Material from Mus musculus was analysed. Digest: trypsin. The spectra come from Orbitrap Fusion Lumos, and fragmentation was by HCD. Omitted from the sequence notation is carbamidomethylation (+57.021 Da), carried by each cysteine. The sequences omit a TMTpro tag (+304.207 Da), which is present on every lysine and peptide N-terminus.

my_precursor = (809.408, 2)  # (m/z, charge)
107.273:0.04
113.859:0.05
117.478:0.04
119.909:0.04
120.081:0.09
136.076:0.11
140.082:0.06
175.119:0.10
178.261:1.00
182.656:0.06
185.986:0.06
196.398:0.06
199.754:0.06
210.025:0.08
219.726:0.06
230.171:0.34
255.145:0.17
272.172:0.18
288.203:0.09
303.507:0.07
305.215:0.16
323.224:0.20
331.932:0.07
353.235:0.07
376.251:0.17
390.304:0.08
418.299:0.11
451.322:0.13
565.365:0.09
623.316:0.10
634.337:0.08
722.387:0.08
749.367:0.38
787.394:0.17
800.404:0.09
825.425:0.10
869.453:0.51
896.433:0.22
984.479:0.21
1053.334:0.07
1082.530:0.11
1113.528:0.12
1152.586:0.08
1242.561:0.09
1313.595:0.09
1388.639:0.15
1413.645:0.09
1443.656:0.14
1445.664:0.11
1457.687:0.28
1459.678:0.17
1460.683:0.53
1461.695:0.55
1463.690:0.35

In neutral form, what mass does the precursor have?
Neutral mass: 1616.801 Da; formula: (m/z − 1.00728) × 2.

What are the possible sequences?
AEEDFVSYTPR
P(correct): 99%

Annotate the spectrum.
120.081 = immonium F, 136.076 = immonium Y, 175.119 = y(1), 255.145 = y(2)-17, 272.172 = y(2), 305.215 = tag ion, 376.251 = b(1), 623.316 = y(5), 634.337 = b(3), 722.387 = y(6), 749.367 = b(4), 800.404 = precursor-18(2+), 869.453 = y(7), 896.433 = b(5), 984.479 = y(8), 1082.530 = b(7), 1113.528 = y(9), 1242.561 = y(10)

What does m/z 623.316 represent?
m/z 623.316 is due to y(5), that is, the last 5 residues (SYTPR), charge 1+.

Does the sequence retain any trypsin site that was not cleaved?
Zero.

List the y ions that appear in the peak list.
y1, y2, y5, y6, y7, y8, y9 and y10.